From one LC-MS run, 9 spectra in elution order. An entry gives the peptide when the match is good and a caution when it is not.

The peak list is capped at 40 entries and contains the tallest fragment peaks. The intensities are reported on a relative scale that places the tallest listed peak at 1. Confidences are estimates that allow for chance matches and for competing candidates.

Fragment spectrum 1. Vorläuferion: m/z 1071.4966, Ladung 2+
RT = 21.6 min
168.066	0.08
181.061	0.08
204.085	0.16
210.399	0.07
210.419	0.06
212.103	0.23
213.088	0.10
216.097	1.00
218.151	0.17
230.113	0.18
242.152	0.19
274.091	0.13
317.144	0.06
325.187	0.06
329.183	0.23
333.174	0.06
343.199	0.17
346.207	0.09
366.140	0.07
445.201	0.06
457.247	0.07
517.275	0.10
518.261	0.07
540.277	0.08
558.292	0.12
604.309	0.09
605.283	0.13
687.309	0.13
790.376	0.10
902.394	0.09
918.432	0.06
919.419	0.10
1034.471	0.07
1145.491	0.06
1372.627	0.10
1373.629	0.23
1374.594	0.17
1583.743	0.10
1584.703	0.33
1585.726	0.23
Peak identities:
| m/z | ion |
|---|---|
| 218.15 | y2 +AK |
| 333.17 | y3 +N[Deamidated] |
| 518.26 | y5 +GQ |
| 605.28 | y6 +S |
| 919.42 | y8 +QW |
| 1034.47 | y9 +D |
| 1373.63 | y12 +PNQ |
| 687.31 | y12 2+ |
| 1584.70 | y14 +PN |
| 216.10 | b2 +SQ |
| 329.18 | b3 +I |
| 457.25 | b4 +Q |
| 558.29 | b5 +T |
| 902.39 | y8-NH3 |
| 1145.49 | y10-NH3 |
| 540.28 | b5-H2O |
| 212.10 | int. PN |
| 230.11 | int. QT |
| 242.15 | int. QI |
| 325.19 | int. IQT-H2O |
| 343.20 | int. IQT |
Proposed peptide: SQIQTPNPNQDQWSGQN[Deamidated]AK (0.80) / SQIQTPNPNQDQ[Deamidated]WSGQNAK (0.15)

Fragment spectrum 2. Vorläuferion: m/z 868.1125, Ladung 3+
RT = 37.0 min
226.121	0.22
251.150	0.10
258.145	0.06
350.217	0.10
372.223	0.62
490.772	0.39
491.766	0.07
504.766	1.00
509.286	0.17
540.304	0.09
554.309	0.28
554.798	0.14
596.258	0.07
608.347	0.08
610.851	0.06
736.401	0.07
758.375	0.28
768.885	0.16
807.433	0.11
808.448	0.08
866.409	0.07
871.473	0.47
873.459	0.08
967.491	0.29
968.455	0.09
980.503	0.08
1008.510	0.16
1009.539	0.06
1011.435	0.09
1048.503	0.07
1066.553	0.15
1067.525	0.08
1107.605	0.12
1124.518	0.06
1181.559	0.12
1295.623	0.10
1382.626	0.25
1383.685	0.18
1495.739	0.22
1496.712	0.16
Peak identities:
| m/z | ion |
|---|---|
| 372.22 | y3 +PQK |
| 509.29 | y4 +H |
| 608.35 | y5 +V |
| 736.40 | y6 +Q |
| 807.43 | y7 +A |
| 967.49 | y8 +C[Carbamidomethyl] |
| 1066.55 | y9 +V |
| 1181.56 | y10 +D |
| 1295.62 | y11 +N |
| 1382.63 | y12 +S |
| 1495.74 | y13 +I |
| 980.50 | y17 2+ |
| 758.38 | b6 |
| 871.47 | b7 +L |
| 1008.51 | b8 +H |
| 504.77 | b8 2+ |
| 1107.61 | b9 +V |
| 554.31 | b9 2+ |
| 610.85 | b10 2+ +I |
| 768.89 | b13 2+ +SND |
| 258.15 | y2-NH3 |
| 226.12 | int. PQ |
| 251.15 | int. LH |
| 350.22 | int. LHV |
Proposed peptide: KLQC[Propionamide]VDLHVISNDVC[Carbamidomethyl]AQVHPQK (0.70) / anything else (0.30)

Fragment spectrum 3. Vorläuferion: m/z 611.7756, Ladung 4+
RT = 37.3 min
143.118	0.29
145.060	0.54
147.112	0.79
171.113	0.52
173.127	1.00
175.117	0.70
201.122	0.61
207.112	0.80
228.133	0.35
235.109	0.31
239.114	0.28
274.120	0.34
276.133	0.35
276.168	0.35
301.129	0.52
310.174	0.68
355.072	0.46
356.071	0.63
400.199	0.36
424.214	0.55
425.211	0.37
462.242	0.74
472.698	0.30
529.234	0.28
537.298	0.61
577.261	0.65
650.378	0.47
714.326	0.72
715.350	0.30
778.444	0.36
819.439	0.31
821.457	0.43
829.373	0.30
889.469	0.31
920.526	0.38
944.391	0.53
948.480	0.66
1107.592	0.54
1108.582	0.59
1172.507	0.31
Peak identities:
| m/z | ion |
|---|---|
| 175.12 | y1 +R |
| 276.17 | y2 +T |
| 462.24 | y3 +W |
| 577.26 | y4 +D |
| 714.33 | y5 +H |
| 829.37 | y6 +D |
| 145.06 | b2 +GS |
| 425.21 | b11 3+ |
| 274.12 | b3-H2O |
Proposed peptide: GSFSIQHTYH[Oxidation]VDINDHDWTR (0.15) / GSFSIQH[Oxidation]TYHVDINDHDWTR (0.15) / anything else (0.70)

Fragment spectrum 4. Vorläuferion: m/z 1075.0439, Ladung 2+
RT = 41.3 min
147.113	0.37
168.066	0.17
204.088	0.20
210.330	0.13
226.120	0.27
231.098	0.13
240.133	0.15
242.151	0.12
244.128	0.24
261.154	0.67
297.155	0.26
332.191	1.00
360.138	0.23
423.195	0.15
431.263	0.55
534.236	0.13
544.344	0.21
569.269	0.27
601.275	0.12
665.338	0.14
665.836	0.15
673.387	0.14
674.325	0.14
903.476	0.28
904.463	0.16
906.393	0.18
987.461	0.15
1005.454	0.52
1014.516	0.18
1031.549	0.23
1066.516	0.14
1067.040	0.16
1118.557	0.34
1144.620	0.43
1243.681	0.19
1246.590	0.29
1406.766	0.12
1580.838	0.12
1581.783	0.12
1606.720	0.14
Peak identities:
| m/z | ion |
|---|---|
| 147.11 | y1 +K |
| 261.15 | y2 +N |
| 332.19 | y3 +A |
| 431.26 | y4 +V |
| 544.34 | y5 +L |
| 673.39 | y6 +E |
| 903.48 | y8 +TE |
| 1031.55 | y9 +Q |
| 1144.62 | y10 +L |
| 1243.68 | y11 +V |
| 1406.77 | y12 +Y |
| 1580.84 | y14 +SS |
| 240.13 | b2 +KQ[Ammonia-loss] |
| 297.16 | b3 +G |
| 569.27 | b6 +GSQ |
| 906.39 | b9 +SSY |
| 1005.45 | b10 +V |
| 1118.56 | b11 +L |
| 1246.59 | b12 +Q |
| 674.33 | b13 2+ +T |
| 244.13 | y2-NH3 |
| 1014.52 | y9-NH3 |
| 423.20 | b5-H2O |
| 987.46 | b10-H2O |
| 665.34 | b13-H2O 2+ |
| 1066.52 | prec-NH3 2+ |
| 231.10 | int. TE |
| 242.15 | int. LQ |
| 360.14 | int. TEE |
| 665.84 | b13-H2O 2+ isotope |
Proposed peptide: KQ[Ammonia-loss]GGSQSSYVLQTEELVANK (0.50) / KQGGSQ[Ammonia-loss]SSYVLQTEELVANK (0.20) / anything else (0.30)

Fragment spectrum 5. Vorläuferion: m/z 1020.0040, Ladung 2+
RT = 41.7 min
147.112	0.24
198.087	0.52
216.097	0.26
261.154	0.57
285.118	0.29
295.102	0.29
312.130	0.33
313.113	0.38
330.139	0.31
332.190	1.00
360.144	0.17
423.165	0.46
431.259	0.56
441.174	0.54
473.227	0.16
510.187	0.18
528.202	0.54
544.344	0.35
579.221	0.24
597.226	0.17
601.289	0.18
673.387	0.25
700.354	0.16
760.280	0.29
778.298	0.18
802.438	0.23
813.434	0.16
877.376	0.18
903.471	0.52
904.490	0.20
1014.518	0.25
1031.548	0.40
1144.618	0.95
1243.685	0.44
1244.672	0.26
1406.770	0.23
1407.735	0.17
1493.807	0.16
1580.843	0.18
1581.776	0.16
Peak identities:
| m/z | ion |
|---|---|
| 147.11 | y1 +K |
| 261.15 | y2 +N |
| 332.19 | y3 +A |
| 431.26 | y4 +V |
| 544.34 | y5 +L |
| 673.39 | y6 +E |
| 802.44 | y7 +E |
| 903.47 | y8 +T |
| 1031.55 | y9 +Q |
| 1144.62 | y10 +L |
| 1243.69 | y11 +V |
| 1406.77 | y12 +Y |
| 1493.81 | y13 +S |
| 1580.84 | y14 +S |
| 330.14 | b4 |
| 1014.52 | y9-NH3 |
| 312.13 | b4-H2O |
| 313.11 | b4-NH3 |
| 441.17 | b5-NH3 |
| 528.20 | b6-NH3 |
| 778.30 | b8-NH3 |
| 877.38 | b9-NH3 |
| 198.09 | int. SQ-H2O |
| 216.10 | int. SQ |
| 473.23 | int. TEEL |
Proposed peptide: QGGSQSSYVLQTEELVANK with an M+1 precursor (0.45) / QGGSQ[Deamidated]SSYVLQTEELVANK (0.05) / anything else (0.50)

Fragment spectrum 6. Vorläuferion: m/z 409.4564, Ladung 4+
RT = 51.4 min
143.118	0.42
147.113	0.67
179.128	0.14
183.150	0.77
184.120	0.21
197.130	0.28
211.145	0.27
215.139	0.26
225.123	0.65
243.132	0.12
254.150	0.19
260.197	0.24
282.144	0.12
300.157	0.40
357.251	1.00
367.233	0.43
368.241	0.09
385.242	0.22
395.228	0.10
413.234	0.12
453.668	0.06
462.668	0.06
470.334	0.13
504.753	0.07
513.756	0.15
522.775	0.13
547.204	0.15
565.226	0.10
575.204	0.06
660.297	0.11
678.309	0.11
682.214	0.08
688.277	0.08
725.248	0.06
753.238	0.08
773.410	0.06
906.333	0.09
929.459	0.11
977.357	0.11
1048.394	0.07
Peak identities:
| m/z | ion |
|---|---|
| 147.11 | y1 +K |
| 260.20 | y2 +I |
| 357.25 | y3 +P |
| 179.13 | y3 2+ |
| 470.33 | y4 +I |
| 243.13 | b2 +EL |
| 300.16 | b3 +G |
| 413.23 | b4 +I |
| 522.78 | y10-H2O 2+ |
| 225.12 | b2-H2O |
| 282.14 | b3-H2O |
| 395.23 | b4-H2O |
| 906.33 | b8-H2O |
| 977.36 | b9-H2O |
| 1048.39 | b10-H2O |
| 215.14 | a2 |
| 385.24 | a4 |
| 183.15 | int. IP-CO |
| 211.15 | int. IP |
Proposed peptide: ELGIC[Carbamidomethyl]PDDAAVIPIK plus an aluminium ion in place of three protons (+23.958 Da), site not determined (0.90)

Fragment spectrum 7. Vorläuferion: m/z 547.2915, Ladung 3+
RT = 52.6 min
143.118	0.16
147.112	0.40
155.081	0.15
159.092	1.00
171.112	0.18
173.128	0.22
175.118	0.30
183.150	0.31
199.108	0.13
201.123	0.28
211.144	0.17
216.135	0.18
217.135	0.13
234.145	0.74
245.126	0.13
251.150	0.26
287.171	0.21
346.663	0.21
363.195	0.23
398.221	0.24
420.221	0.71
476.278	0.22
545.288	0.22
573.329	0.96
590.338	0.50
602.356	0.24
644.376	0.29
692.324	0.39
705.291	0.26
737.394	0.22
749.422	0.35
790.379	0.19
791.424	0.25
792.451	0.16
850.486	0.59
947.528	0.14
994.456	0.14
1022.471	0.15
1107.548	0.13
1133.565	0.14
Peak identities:
| m/z | ion |
|---|---|
| 147.11 | y1 +K |
| 234.15 | y2 +S |
| 420.22 | y3 +W |
| 590.34 | y5 +GI |
| 737.39 | y6 +F |
| 850.49 | y7 +L |
| 201.12 | b2 +LS |
| 790.38 | b8 |
| 1107.55 | b11 +LFG |
| 216.14 | y2-H2O |
| 545.29 | b11-H2O 2+ |
| 173.13 | a2 |
| 143.12 | int. GL-CO |
| 171.11 | int. GL |
| 251.15 | int. LH |
| 159.09 | imm(W) |
Proposed peptide: LSGLHGQD[Dehydrated]LFGIWSK (0.75) / LS[Dehydrated]GLHGQDLFGIWSK (0.05) / anything else (0.20)

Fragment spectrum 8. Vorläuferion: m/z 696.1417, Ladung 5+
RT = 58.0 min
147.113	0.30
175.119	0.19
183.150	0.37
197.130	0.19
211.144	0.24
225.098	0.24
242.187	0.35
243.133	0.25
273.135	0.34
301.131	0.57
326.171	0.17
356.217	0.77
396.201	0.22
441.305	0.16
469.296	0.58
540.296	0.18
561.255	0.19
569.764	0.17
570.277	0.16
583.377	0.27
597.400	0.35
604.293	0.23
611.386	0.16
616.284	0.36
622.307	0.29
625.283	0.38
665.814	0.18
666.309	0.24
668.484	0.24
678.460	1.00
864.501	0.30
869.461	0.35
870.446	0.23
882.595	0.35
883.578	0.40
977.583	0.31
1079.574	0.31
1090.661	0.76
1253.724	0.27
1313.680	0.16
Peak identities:
| m/z | ion |
|---|---|
| 147.11 | y1 +K |
| 869.46 | y7 |
| 1079.57 | y9 +PL |
| 540.30 | y9 2+ |
| 1313.68 | y11 +PH |
| 225.10 | b2 +HS |
| 243.13 | b4 2+ +LF |
| 622.31 | b5 +H |
| 561.26 | b10 2+ |
| 625.28 | b11 2+ +Q |
| 242.19 | y2-H2O |
| 604.29 | b5-H2O |
| 616.28 | b11-H2O 2+ |
| 665.81 | b12-H2O 2+ |
| 666.31 | b12-NH3 2+ |
Proposed peptide: HSLFHPEDTGQVFQ[Ammonia-loss]VSHSFPHPLYDMSLLK (0.25) / HSLFHPEDTGQ[Ammonia-loss]VFQVSHSFPHPLYDMSLLK (0.05) / anything else (0.70)

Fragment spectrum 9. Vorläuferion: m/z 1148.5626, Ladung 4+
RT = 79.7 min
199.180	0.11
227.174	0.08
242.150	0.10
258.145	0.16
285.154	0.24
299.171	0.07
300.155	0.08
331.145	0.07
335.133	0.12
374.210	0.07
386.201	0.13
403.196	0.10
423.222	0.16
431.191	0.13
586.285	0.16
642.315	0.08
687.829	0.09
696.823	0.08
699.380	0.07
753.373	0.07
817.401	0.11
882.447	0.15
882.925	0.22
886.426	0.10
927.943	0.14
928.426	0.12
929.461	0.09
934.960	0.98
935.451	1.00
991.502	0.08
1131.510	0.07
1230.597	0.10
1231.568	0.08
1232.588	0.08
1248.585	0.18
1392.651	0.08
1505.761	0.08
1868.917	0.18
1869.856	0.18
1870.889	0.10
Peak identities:
| m/z | ion |
|---|---|
| 423.22 | y3 +FEK |
| 586.29 | y4 +Y |
| 699.38 | y5 +L |
| 929.46 | y7 +TE |
| 886.43 | y14 2+ |
| 1868.92 | y15 +P |
| 934.96 | y15 2+ |
| 991.50 | y16 2+ +L |
| 227.17 | b2 +LI |
| 374.21 | b3 +M[Oxidation] |
| 1248.59 | b11 |
| 1392.65 | b13 +SG |
| 696.82 | b13 2+ |
| 753.37 | b14 2+ +L |
| 817.40 | b15 2+ +Q |
| 882.93 | b16 2+ +M |
| 258.15 | y2-H2O |
| 1131.51 | b10-H2O |
| 1230.60 | b11-H2O |
| 687.83 | b13-H2O 2+ |
| 199.18 | a2 |
| 242.15 | int. LQ |
| 285.15 | int. NGL |
| 299.17 | int. GLQ |
| 300.16 | int. ALD |
| 331.15 | int. QMA |
Proposed peptide: LIM[Oxidation]YSAHDTTVSGLQMALDVYNGLLPPYASC[Propionamide]HLTELYFEK (0.35) / anything else (0.65)

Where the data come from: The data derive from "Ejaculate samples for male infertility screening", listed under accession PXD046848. The sample derives from Homo sapiens. The sample: material: whole ejaculate; clinical group: healthy normozoospermic fertile. Proteins were subjected to digestion with trypsin. Instrument for these spectra: Q Exactive HF.